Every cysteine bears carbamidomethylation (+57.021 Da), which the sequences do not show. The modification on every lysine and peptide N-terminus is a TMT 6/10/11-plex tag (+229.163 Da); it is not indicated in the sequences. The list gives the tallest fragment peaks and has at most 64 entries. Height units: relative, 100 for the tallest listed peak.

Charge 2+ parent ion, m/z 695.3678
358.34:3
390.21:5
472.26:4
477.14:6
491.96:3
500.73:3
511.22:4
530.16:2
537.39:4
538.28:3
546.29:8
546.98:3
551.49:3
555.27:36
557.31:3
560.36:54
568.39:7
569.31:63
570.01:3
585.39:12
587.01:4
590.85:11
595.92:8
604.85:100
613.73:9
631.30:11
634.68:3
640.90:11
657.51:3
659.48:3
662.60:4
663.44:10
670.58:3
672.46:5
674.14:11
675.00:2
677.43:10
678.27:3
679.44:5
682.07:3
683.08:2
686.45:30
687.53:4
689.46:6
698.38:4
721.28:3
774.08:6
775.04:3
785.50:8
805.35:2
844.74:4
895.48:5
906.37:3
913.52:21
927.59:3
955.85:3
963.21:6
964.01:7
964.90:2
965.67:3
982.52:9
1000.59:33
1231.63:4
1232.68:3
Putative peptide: QNLLSQSHAY
Probability: 0.99
Also possible: none in contention
Modified residues: only the fixed ones; Formula: C58[13C]4H97N16[15N]O19; Precursor mass error: -2.9 ppm; Organism: Rattus norvegicus; Residues the ladder does not order: none
Peak labels:
| m/z | ion |
|---|---|
| 390.21 | y(3) |
| 477.14 | y(4) |
| 805.35 | y(7) |
| 358.34 | b(1) |
| 472.26 | b(2) |
| 585.39 | b(3) |
| 698.38 | b(4) |
| 785.50 | b(5) |
| 913.52 | b(6) |
| 1000.59 | b(7) |
| 569.31 | b(8)^2+ |
| 604.85 | b(9)^2+ |
| 568.39 | b(3)-NH3 |
| 895.48 | b(6)-H2O |
| 982.52 | b(7)-H2O |
| 560.36 | b(8)-H2O^2+ |
| 557.31 | a(3) |
| 686.45 | prec-H2O^2+ |

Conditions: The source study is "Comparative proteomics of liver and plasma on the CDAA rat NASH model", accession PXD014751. The sample was taken from Rattus norvegicus. Experimental condition: strain: Han Wistar (RjHan:WI); time: 12 weeks on diet; diet: CDAA and CSAA animals mixed in one TMT plex. The protease here was trypsin. Mass spectrometer: Orbitrap Fusion Lumos. Fragmentation method: CID. Fragments were measured at unit resolution, so match them within 0.5 m/z.